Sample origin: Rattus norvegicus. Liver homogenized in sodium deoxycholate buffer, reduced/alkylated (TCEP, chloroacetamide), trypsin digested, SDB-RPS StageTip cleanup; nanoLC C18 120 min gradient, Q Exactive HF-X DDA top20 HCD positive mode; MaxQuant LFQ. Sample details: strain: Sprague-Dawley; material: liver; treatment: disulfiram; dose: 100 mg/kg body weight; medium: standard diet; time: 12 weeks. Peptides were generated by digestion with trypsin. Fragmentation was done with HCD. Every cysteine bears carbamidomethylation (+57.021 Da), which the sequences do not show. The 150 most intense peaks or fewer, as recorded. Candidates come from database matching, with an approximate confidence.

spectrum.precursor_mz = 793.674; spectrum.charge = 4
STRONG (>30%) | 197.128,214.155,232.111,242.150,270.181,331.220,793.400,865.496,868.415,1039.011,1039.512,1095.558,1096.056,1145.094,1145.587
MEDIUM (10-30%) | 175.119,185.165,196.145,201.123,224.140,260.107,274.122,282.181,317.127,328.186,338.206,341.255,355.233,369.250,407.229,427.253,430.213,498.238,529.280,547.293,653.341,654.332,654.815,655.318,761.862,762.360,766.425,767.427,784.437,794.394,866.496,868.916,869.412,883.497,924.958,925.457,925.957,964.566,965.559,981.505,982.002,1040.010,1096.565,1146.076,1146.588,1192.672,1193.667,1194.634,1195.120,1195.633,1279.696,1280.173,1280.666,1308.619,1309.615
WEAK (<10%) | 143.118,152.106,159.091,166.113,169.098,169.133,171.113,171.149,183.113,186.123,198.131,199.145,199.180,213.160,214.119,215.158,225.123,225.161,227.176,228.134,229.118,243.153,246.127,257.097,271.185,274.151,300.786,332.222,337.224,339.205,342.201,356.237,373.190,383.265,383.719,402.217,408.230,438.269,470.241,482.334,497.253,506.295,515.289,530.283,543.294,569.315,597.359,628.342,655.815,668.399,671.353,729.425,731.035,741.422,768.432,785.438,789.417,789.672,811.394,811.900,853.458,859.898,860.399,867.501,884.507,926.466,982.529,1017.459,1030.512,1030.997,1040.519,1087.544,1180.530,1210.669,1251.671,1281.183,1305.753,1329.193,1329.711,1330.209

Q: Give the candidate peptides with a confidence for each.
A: QILCVGLVVLDIINVVDKYPEEDTDRR [near certain, 99%]

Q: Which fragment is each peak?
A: {"143.118": "internal GL-CO", "166.113": "y2(2+)", "171.113": "internal GL", "171.149": "internal VV-CO", "175.119": "y1", "185.165": "internal LV-CO", "186.123": "internal NV-CO", "199.145": "internal VV", "199.180": "internal IL-CO", "201.123": "internal LD-CO", "213.160": "internal LV", "214.119": "internal NV", "214.155": "a2", "215.158": "a2 iso1", "224.140": "b2-H2O", "225.123": "b2-NH3", "227.176": "internal IL", "228.134": "internal IN", "229.118": "internal LD", "232.111": "internal CV-CO", "242.150": "b2", "243.153": "b2 iso1", "246.127": "internal LC-CO", "260.107": "internal CV", "270.181": "internal VGL", "271.185": "internal VGL iso1", "274.122": "internal LC", "274.151": "y4(2+)", "317.127": "internal CVG", "328.186": "internal VLD", "331.220": "y2", "332.222": "y2 iso1", "337.224": "b3-H2O", "338.206": "b3-NH3", "342.201": "internal LDI", "355.233": "b3", "356.237": "b3 iso1", "369.250": "internal VGLV", "373.190": "internal LCV", "427.253": "internal VVLD", "430.213": "internal LCVG", "497.253": "b4-H2O", "498.238": "b4-NH3", "529.280": "y4-H2O", "530.283": "y4-H2O iso1", "547.293": "y4", "653.341": "b6-H2O", "654.332": "b6-NH3", "654.815": "y10(2+)", "655.318": "y10(2+) iso1", "655.815": "y10(2+) iso2", "671.353": "b6", "761.862": "y12(2+)", "762.360": "y12(2+) iso1", "766.425": "b7-H2O", "767.427": "b7-H2O iso1", "768.432": "b7-H2O iso2", "784.437": "b7", "785.438": "b7 iso1", "789.417": "p-NH3(4+)", "789.672": "p-NH3(4+) iso1", "811.394": "y13(2+)", "811.900": "y13(2+) iso1", "853.458": "y22(3+)", "859.898": "y14-NH3(2+)", "860.399": "y14-NH3(2+) iso1", "865.496": "b8-H2O", "866.496": "b8-H2O iso1", "867.501": "b8-H2O iso2", "868.415": "y14(2+)", "868.916": "y14(2+) iso1", "869.412": "y14(2+) iso2", "883.497": "b8", "884.507": "b8 iso1", "924.958": "y15(2+)", "925.457": "y15(2+) iso1", "925.957": "y15(2+) iso2", "926.466": "y15(2+) iso3", "964.566": "b9-H2O", "981.505": "y16(2+)", "982.002": "y16(2+) iso1", "1017.459": "y8", "1030.512": "y17-NH3(2+)", "1039.011": "y17(2+)", "1039.512": "y17(2+) iso1", "1040.010": "y17(2+) iso2", "1040.519": "y17(2+) iso3", "1095.558": "y18(2+)", "1096.056": "y18(2+) iso1", "1096.565": "y18(2+) iso2", "1145.094": "y19(2+)", "1145.587": "y19(2+) iso1", "1180.530": "y9", "1192.672": "b11-H2O", "1193.667": "b11-H2O iso1", "1194.634": "y20(2+)", "1210.669": "b11", "1279.696": "y22(2+)", "1305.753": "b12-H2O", "1308.619": "y10", "1309.615": "y10 iso1", "1329.193": "y23(2+)"}

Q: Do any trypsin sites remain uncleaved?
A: No cut occurred after K18 and R26, so the count is 2.

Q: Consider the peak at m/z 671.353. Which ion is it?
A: mz=671.353; ion=b6; description=the first 6 residues (QILCVG), charge 1+

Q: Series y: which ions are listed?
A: y1, y2, y4, y8, y9, y10, y12, y13, y14, y15, y16, y17, y18, y19, y20, y22 and y23.

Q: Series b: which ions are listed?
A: b2, b3, b6, b7, b8 and b11.